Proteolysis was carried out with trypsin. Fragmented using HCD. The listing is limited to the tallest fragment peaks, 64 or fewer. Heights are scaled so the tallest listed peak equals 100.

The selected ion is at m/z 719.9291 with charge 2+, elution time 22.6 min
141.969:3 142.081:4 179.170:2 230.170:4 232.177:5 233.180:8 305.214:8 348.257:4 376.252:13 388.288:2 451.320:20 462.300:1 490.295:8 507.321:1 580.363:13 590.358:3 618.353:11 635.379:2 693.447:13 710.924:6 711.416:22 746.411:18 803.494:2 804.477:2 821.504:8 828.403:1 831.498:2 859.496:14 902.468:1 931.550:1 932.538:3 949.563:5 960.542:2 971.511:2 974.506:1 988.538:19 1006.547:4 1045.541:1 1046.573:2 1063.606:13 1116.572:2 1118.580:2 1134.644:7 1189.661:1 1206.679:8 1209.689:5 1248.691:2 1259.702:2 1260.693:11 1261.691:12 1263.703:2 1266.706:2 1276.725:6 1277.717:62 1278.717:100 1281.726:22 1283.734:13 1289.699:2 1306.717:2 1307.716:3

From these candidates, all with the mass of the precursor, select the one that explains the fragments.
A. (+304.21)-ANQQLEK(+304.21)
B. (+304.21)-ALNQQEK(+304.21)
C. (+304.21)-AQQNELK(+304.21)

A ((+304.21)-ANQQLEK(+304.21)). b and y ions that find a matching peak: 12 for A, 6 for B and 6 for C.

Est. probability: 95%
Peaks accounted for:
m/z 305.21: whole tag
m/z 348.26: a1
m/z 376.25: b1
m/z 451.32: y1
m/z 462.30: a2
m/z 490.30: b2
m/z 580.36: y2
m/z 590.36: a3
m/z 618.35: b3
m/z 693.45: y3
m/z 710.92: precursor-H2O(2+)
m/z 711.42: precursor-NH3(2+)
m/z 746.41: b4
m/z 803.49: y4-H2O
m/z 804.48: y4-NH3
m/z 821.50: y4
m/z 831.50: a5
m/z 859.50: b5
m/z 931.55: y5-H2O
m/z 932.54: y5-NH3
m/z 949.56: y5
m/z 960.54: a6
m/z 971.51: b6-NH3
m/z 988.54: b6
m/z 1046.57: y6-NH3
m/z 1063.61: y6